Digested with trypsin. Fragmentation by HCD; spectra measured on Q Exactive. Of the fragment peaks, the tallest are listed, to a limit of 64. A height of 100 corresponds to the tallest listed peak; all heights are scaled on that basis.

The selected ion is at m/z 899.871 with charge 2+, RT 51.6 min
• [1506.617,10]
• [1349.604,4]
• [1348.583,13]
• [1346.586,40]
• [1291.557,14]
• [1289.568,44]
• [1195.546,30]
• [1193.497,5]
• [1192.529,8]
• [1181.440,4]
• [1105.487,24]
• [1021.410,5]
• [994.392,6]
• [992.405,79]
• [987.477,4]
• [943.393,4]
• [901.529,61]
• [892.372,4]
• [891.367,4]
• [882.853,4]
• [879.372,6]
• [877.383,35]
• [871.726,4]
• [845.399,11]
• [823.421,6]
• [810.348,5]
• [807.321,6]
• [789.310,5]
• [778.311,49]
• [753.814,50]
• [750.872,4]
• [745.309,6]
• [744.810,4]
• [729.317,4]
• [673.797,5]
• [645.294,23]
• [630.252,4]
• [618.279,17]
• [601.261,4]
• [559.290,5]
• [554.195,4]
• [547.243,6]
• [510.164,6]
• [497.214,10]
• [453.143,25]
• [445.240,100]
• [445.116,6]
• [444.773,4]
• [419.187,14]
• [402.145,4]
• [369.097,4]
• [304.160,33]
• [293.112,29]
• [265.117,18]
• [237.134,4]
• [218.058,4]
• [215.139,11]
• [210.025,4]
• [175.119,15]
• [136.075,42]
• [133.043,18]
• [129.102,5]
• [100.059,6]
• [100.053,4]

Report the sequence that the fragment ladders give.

Precursor record: m/z 899.871 | charge 2+ | neutral mass 1797.727 Da.

y series from the C-terminal end, starting value H2O + H+ (19.018):
y1 175.119: +156.101 = R
y2 304.160: +129.041 = E
y3 419.187: +115.027 = D
y4 547.243: +128.056 = Q
y5 618.279: +71.036 = A
y6 778.311: +160.032 = C(+57.02)
y7 877.383: +99.072 = V
y8 992.405: +115.022 = D
y9 1105.487: +113.082 = L/I
y10 1192.529: +87.042 = S
y11 1289.568: +97.039 = P
y12 1346.586: +57.018 = G
y13 1506.617: +160.031 = C(+57.02)
The gap from the last y ion to the whole peptide (MH+) is 292.12, which corresponds to a mass that would fit E + Y

b ladder as read from the N-terminus, with a proton (1.007) as the base:
b2 293.112: +292.105 = a mass that would fit E + Y
b3 453.143: +160.031 = C(+57.02)
b4 510.164: +57.021 = G
b ion 807.321: +297.157 = a gap that this step does not resolve
b ion 1021.410: +214.089 = a mass that would fit D + V
b ion 1181.440: +160.030 = C(+57.02)

The steps fix [292.105]C(cam)GPSLDVC(cam)AQDER, where a mass stands for residues that they leave open. Read L as L or I.

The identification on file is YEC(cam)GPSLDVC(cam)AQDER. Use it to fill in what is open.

- YE: calculated 292.106, observed 292.105
Total: 1797.730 Da calculated, 1797.727 Da from the precursor.

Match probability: 99%
Peak labels: 992.405 is y8, 753.814 is y13++, 778.311 is y6, 1289.568 is y11, 136.075 is immonium Y, 1346.586 is y12, 877.383 is y7, 304.160 is y2, 293.112 is b2, 453.143 is b3, 1105.487 is y9, 645.294 is y11++, 133.043 is immonium C(cam), 265.117 is a2, 618.279 is y5, 175.119 is y1, 419.187 is y3, 1506.617 is y13, 1192.529 is y10, 807.321 is b7, 745.309 is y13-NH3++, 547.243 is y4, 510.164 is b4, 1021.410 is b9, 789.310 is b7-H2O, 673.797 is y12++, 1181.440 is b10, 218.058 is C(cam)G internal, 744.810 is y13-H2O++, 891.367 is parent-NH3++, 601.261 is y5-NH3, 402.145 is C(cam)GPS internal